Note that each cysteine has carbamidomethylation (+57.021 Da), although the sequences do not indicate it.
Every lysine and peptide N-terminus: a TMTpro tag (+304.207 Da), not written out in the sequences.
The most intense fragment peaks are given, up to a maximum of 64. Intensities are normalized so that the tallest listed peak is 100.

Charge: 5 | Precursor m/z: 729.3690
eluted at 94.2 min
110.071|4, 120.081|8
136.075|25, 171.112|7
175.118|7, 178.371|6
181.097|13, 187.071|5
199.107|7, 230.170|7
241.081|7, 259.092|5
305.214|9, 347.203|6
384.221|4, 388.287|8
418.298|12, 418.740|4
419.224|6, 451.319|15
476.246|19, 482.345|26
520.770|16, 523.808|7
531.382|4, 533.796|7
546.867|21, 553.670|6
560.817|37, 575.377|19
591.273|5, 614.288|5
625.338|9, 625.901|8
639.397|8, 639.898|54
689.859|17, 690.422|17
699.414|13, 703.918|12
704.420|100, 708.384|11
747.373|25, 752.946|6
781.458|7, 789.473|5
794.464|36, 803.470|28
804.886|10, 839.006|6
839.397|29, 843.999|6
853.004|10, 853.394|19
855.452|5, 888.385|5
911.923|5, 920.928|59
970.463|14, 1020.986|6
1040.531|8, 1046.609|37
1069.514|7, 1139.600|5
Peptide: LLKEGEEPTVYS[Phospho]DDEEPKDETAR (confidence 99%)
Mods: phosphorylation on S12 | Calculated mass: 3641.8171 Da | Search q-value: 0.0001 | Organism: Mus musculus | Measured neutral mass: 3641.809 Da
Ions assigned:
Y immonium	136.075
internal PT-CO	171.112
y1	175.118
internal PT-H2O	181.097
internal EG	187.071
internal PT	199.107
internal EE-H2O	241.081
internal EE	259.092
tag ion	305.214
y3	347.203
b1	418.298
y4	476.246
b3²⁺	482.345
b2	531.382
b4²⁺	546.867
y7²⁺	560.817
b5²⁺	575.377
y5	591.273
y8²⁺	625.338
b6²⁺	639.898
y9²⁺	689.859
b7²⁺	704.420
y10²⁺	747.373
b8²⁺	752.946
b9-H2O²⁺	794.464
b9²⁺	803.470
y11²⁺	804.886
y12-H3PO4²⁺	839.397
b10-H2O²⁺	843.999
b10²⁺	853.004
y12²⁺	888.385
y13-H3PO4²⁺	920.928
y14-H3PO4²⁺	970.463
y15-H3PO4²⁺	1020.986
y16-H3PO4²⁺	1069.514
Likely also present: ASGTSFNAVPLHPNTVLR [z=3] - y6 699.414, b5 708.384, b6 855.452, b8 1040.531, y9 1046.609, b9 1139.600

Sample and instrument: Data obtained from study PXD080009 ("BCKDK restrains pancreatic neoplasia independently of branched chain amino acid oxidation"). Material from Mus musculus was analysed. Proteolytic enzyme: trypsin. Mass spectrometer: Orbitrap Fusion Lumos. Fragmentation method: HCD.